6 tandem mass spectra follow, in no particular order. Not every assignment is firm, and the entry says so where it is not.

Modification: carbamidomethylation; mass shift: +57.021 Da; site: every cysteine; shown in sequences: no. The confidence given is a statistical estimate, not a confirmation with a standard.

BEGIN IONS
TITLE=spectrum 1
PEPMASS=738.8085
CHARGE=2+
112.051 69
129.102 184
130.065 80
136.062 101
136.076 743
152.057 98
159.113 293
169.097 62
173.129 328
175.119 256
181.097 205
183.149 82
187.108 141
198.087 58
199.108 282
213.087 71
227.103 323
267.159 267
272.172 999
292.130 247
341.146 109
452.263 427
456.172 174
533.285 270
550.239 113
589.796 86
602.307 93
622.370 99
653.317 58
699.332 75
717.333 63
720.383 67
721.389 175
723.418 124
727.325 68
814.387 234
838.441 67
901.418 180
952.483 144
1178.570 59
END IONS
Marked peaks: [(175.119, "y1"), (533.285, "y4"), (187.108, "b2"), (602.307, "y5-H3PO4"), (717.333, "y6-H3PO4"), (814.387, "y7-H3PO4"), (901.418, "y8-H3PO4"), (169.097, "b2-H2O"), (159.113, "a2"), (136.076, "imm(Y)")]
Match: SVYQSPDS[Phospho]PFNR
Posterior probability: 98%

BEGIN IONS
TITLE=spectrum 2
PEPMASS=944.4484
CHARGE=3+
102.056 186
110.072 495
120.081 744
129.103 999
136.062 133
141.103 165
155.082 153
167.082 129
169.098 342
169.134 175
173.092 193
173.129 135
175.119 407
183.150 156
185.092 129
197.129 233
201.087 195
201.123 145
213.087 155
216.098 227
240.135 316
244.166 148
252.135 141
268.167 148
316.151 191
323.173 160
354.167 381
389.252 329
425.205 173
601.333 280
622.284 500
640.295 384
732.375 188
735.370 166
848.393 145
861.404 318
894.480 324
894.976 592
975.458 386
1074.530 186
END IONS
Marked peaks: [(175.119, "y1"), (389.252, "y3"), (601.333, "y5"), (732.375, "y6"), (975.458, "y8"), (1074.530, "y9"), (354.167, "b3"), (425.205, "b4"), (640.295, "b6"), (622.284, "b6-H2O"), (735.370, "b7-H2O"), (213.087, "a2"), (102.056, "imm(E)"), (110.072, "imm(H)")]
Match: [Gln->pyro-Glu]-QELANTLLKPSTSSS[Phospho]HVNEMPDLTR
Posterior probability: 25%
Alternative assignments: [Gln->pyro-Glu]-QELANTLLKPSTSS[Phospho]SHVNEMPDLTR, 20%; [Gln->pyro-Glu]-QELANTLLKPS[Phospho]TSSSHVNEMPDLTR, 15%; [Gln->pyro-Glu]-QELANTLLKPSTS[Phospho]SSHVNEMPDLTR, 15%
The fragments leave the site open.

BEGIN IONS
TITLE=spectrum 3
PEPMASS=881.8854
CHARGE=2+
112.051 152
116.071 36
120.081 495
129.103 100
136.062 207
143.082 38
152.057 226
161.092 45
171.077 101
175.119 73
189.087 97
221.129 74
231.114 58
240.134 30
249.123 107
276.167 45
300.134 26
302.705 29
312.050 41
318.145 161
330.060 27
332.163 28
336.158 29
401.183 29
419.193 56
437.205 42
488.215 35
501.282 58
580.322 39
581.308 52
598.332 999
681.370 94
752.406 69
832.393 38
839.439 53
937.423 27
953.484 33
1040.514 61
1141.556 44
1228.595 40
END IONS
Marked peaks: [(175.119, "y1"), (276.167, "y2"), (501.282, "y4"), (598.332, "y5"), (937.423, "y8"), (189.087, "b2"), (336.158, "b3"), (437.205, "b4"), (580.322, "y5-H2O"), (581.308, "y5-NH3"), (681.370, "y6-H3PO4"), (752.406, "y7-H3PO4"), (839.439, "y8-H3PO4"), (953.484, "y9-H3PO4"), (1040.514, "y10-H3PO4"), (1141.556, "y11-H3PO4"), (1228.595, "y12-H3PO4"), (171.077, "b2-H2O"), (318.145, "b3-H2O"), (419.193, "b4-H2O"), (161.092, "a2"), (221.129, "internal-TF-CO"), (231.114, "internal-TF-H2O"), (249.123, "internal-TF"), (120.081, "imm(F)")]
Match: STFTSTSNSAT[Phospho]PPQTR
Posterior probability: 95%

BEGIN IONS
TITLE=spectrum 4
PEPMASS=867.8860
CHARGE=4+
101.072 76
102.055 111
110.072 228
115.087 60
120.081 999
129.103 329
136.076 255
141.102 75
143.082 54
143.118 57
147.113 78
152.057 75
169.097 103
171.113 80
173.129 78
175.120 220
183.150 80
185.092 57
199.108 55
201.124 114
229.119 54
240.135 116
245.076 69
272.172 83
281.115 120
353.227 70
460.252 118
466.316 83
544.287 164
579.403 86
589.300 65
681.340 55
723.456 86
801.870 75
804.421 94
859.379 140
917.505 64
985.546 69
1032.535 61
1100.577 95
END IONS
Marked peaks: [(175.120, "y1"), (460.252, "y4"), (589.300, "y5"), (804.421, "y7"), (917.505, "y8"), (1032.535, "y9"), (353.227, "b3"), (466.316, "b4"), (579.403, "b5"), (723.456, "b7"), (985.546, "b9"), (1100.577, "b10"), (801.870, "y14-H3PO4++"), (859.379, "y15-H3PO4++"), (143.118, "internal-GL-CO"), (171.113, "internal-GL"), (173.129, "internal-LS-CO"), (201.124, "internal-LS"), (229.119, "internal-DL"), (245.076, "internal-DE"), (101.072, "imm(Q)"), (102.055, "imm(E)"), (120.081, "imm(F)"), (136.076, "imm(Y)")]
Match: RPVLLSGFDDENFYDS[Phospho]QDEEDLSKEGLDR
Posterior probability: 98%

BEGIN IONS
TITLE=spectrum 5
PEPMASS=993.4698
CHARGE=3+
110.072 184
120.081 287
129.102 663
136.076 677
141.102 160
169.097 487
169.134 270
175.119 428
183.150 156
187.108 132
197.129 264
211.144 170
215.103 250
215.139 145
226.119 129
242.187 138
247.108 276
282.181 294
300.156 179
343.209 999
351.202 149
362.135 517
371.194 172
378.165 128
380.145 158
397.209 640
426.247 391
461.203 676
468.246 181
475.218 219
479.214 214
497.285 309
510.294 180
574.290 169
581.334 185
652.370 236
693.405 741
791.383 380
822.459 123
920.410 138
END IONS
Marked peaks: [(175.119, "y1"), (343.209, "y3"), (791.383, "y7"), (215.103, "b2"), (378.165, "b3"), (479.214, "b4"), (426.247, "y4-H3PO4"), (497.285, "y5-H3PO4"), (693.405, "y7-H3PO4"), (461.203, "b4-H2O"), (574.290, "b5-H2O"), (187.108, "a2"), (141.102, "internal-PA-CO"), (169.097, "internal-PA"), (169.134, "internal-PV-CO"), (183.150, "internal-IP-CO"), (197.129, "internal-PV"), (211.144, "internal-IP"), (215.139, "internal-TI"), (282.181, "internal-IPA"), (300.156, "internal-AID"), (362.135, "internal-DYT-H2O"), (371.194, "internal-DLAA"), (380.145, "internal-DYT"), (397.209, "internal-PAID"), (510.294, "internal-PAIDL"), (581.334, "internal-PAIDLA"), (136.076, "imm(Y)")]
Match: VDYTIPAIDLAALEAEEDEEPVAT[Phospho]PAR
Posterior probability: 90%

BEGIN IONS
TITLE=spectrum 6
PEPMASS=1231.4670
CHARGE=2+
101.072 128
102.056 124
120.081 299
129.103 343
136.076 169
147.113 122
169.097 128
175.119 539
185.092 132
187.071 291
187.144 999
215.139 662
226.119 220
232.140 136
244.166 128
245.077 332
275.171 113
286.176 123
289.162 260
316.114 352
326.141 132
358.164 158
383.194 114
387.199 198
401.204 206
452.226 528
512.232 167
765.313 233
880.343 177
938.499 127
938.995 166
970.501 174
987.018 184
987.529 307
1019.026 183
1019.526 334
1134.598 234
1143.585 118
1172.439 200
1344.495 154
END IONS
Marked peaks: [(175.119, "y1"), (232.140, "y2"), (289.162, "y3"), (452.226, "y4"), (215.139, "b2"), (286.176, "b3"), (401.204, "b4"), (765.313, "y7-H3PO4"), (880.343, "y8-H3PO4"), (1172.439, "y10-H3PO4"), (1344.495, "y12-H3PO4"), (383.194, "b4-H2O"), (512.232, "b5-H2O"), (187.144, "a2"), (187.071, "internal-AD"), (245.077, "internal-DE"), (316.114, "internal-ADE"), (358.164, "internal-DEL"), (102.056, "imm(E)"), (120.081, "imm(F)"), (136.076, "imm(Y)")]
Match: TLADELDFDGDYEDES[Phospho]DYGGR
Posterior probability: 99%

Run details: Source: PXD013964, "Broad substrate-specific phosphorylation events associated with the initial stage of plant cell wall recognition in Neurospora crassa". This one is from Neurospora crassa. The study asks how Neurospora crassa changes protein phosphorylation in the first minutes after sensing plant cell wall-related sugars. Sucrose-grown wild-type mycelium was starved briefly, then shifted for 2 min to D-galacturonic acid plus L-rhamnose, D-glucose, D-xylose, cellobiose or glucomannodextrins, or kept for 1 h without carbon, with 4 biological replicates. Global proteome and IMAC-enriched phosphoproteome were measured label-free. The enzyme used for digestion was trypsin. Note that the instrument was Q Exactive.